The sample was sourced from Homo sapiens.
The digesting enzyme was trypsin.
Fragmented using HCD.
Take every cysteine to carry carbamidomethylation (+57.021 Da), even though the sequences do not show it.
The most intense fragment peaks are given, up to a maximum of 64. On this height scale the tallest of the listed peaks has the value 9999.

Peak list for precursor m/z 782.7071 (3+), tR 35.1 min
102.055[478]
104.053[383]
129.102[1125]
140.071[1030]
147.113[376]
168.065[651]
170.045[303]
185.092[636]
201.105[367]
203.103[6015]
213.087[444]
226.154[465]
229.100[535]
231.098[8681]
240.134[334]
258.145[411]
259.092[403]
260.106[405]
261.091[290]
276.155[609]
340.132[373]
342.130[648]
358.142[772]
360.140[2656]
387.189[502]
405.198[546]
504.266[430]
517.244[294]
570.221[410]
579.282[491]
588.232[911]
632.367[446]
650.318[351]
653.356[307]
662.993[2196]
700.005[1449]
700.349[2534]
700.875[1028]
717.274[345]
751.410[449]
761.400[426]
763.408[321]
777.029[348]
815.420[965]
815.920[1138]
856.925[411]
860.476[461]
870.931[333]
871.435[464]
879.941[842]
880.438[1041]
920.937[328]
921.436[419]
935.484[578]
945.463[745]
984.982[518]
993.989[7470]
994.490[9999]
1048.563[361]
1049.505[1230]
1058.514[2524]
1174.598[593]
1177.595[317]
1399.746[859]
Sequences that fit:
1. TEEPMETEPKGAADVEKVEEK: 0.99
Modifications: none
Formula: C98H160N24O40S
Error: +2.1 ppm
Share of listed intensity explained: 83%
Backbone bonds with an ion: 14 of 20
Source protein: Chromodomain-helicase-DNA-binding protein 4 (CHD4, Q14839)
Order not shown by the fragments: T1-E2, T7-E8, P9-K10, G11-D14
Fragment matches: 147.113 = y1, 276.155 = y2, 405.198 = y3, 203.103 = y3^2, 504.266 = y4, 632.367 = y5, 761.400 = y6, 860.476 = y7, 1174.598 = y11, 1399.746 = y13, 815.420 = y15^2, 879.941 = y16^2, 945.463 = y17^2, 993.989 = y18^2, 662.993 = y18^3, 1058.514 = y19^2, 231.098 = b2, 360.140 = b3, 588.232 = b5, 717.274 = b6, 129.102 = y1-H2O, 258.145 = y2-H2O, 387.189 = y3-H2O, 579.282 = y11-NH3^2, 870.931 = y16-H2O^2, 871.435 = y16-NH3^2, 984.982 = y18-H2O^2, 1049.505 = y19-H2O^2, 213.087 = b2-H2O, 342.130 = b3-H2O, 570.221 = b5-H2O, 777.029 = precursor-NH3^3, 201.105 = int(PM-CO), 226.154 = int(PK), 229.100 = int(PM), 259.092 = int(EE), 261.091 = int(ME), 340.132 = int(EPM-H2O), 358.142 = int(EPM), 102.055 = Imm-E, 104.053 = Imm-M, 815.920 = y15^2+i, 880.438 = y16^2+i, 994.490 = y18^2+i